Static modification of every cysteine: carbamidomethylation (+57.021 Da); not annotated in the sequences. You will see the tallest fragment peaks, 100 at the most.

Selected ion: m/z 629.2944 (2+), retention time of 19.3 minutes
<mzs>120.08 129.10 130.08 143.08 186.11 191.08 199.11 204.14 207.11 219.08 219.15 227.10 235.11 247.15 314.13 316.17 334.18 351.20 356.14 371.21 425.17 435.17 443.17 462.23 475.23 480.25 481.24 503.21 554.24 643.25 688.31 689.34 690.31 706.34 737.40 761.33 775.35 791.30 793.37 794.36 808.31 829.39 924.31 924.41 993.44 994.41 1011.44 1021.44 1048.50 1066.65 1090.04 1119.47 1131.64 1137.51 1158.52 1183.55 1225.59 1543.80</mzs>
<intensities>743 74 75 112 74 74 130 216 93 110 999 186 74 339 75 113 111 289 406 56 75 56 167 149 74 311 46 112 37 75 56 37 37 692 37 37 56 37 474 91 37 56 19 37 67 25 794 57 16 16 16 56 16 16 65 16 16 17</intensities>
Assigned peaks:
- y2 +GK, 204.14
- y3 +F, 351.20
- y4 +E, 480.25
- y6 +PE, 706.34
- y7 +S, 793.37
- y8 +M, 924.41
- y9 +S, 1011.44
- y10 +F, 1158.52
- b2 +VF, 247.15
- b3 +S, 334.18
- y1-18, 129.10
- y4-18, 462.23
- y7-18, 775.35
- y9-18, 993.44
- y9-17, 994.41
- b3-18, 316.17
- a2, 219.15
- SM-28 internal, 191.08
- SM internal, 219.08
- PE internal, 227.10
- SPE internal, 314.13
- PEE internal, 356.14
- imm(F), 120.08
Best match: VFSMSPEEFGK
Assignment confidence: confident, 99%
Modified residues: none
Chemical formula: C57H84N12O18S
Calculated monoisotopic mass: 1256.5747 Da
Explained intensity: 77%
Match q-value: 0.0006
Protein's organism: Bos taurus
Observed mass: 1256.574 Da
Residues the ladder does not order: P6-E7, G10-K11

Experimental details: Organism: Bos taurus. Proteolytic enzyme: trypsin. Acquisition was done on TripleTOF 5600.